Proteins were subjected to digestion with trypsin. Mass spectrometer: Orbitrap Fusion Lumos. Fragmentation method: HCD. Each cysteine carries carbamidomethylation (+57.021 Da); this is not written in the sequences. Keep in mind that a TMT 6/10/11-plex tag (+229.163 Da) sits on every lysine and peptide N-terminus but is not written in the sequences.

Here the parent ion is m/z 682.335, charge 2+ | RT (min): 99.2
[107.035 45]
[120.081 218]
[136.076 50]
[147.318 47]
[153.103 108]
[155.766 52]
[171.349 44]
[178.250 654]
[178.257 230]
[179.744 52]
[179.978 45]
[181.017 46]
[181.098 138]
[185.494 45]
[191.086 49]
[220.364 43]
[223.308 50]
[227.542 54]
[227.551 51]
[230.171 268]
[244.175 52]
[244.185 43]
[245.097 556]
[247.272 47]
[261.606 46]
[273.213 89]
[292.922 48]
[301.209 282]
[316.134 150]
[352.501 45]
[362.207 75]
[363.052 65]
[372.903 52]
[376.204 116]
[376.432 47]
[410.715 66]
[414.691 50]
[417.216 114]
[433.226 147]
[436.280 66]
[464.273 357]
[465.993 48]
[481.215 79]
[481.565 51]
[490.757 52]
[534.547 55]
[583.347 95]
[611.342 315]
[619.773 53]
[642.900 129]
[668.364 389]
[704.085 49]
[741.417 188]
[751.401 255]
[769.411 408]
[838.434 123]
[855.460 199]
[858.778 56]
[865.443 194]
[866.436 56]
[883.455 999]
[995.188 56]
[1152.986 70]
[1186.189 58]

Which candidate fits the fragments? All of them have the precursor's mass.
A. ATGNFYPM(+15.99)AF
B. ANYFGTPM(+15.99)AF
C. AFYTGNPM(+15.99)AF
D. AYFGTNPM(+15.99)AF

D fits best.

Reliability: near certain, 98%
Assigned peaks: immonium F 120.081, immonium Y 136.076, whole tag 230.171, internal PM(+15.99) 245.097, a1+ 273.213, b1+ 301.209, internal PM(+15.99)A 316.134, y4-CH4SO+ 417.216, a2+ 436.280, b2+ 464.273, y4+ 481.215, a3+ 583.347, b3+ 611.342, b4+ 668.364, a5+ 741.417, b5-H2O+ 751.401, b5+ 769.411, a6+ 855.460, b6-H2O+ 865.443, b6-NH3+ 866.436, b6+ 883.455